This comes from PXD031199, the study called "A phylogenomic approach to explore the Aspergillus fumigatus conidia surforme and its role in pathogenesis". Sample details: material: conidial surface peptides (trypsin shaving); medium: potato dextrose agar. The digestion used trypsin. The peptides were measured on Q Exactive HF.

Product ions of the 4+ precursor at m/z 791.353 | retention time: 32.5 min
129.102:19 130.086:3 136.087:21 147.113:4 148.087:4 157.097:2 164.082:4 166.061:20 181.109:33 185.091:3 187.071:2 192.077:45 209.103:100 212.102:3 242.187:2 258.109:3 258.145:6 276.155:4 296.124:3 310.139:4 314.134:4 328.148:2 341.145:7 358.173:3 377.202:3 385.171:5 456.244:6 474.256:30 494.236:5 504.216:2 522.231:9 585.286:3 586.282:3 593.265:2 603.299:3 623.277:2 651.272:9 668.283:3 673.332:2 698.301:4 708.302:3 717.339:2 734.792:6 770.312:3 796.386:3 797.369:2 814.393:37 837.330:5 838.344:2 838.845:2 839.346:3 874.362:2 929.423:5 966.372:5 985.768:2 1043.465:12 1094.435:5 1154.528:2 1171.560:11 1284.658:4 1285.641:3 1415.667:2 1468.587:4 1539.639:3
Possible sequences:
1) AHPSEAHEGEEQTSADAMIKNDPNEPTEK | confident
Molecular formula: C129H200N38O53S | Monoisotopic mass: 3161.3844 Da | Explained intensity: 71% | Bonds covered: 15 of 28 | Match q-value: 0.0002
Fragment annotation:
ion	m/z
y1-18	129.102
y1-17	130.086
y1	147.113
PS-28 internal	157.097
a2	181.109
PS internal	185.091
EG internal	187.071
b2	209.103
PN internal	212.102
IK internal	242.187
EQ internal	258.109
y2-18	258.145
y2	276.155
PSE-18 internal	296.124
EPT-18 internal	310.139
PSE internal	314.134
EPT internal	328.148
PNE internal	341.145
KND internal	358.173
y3	377.202
PSEA internal	385.171
y4-18	456.244
y4	474.256
a5	494.236
b5-18	504.216
b5	522.231
y5-18	585.286
y10^2	586.282
b6	593.265
y5	603.299
PSEAHE internal	651.272
y6	717.339
y7-18	796.386
y7-17	797.369
y7	814.393
b16^2	838.845
b16^2 M+1	839.346
b17^2	874.362
y8	929.423
y9	1043.465
y10-17	1154.528
y10	1171.560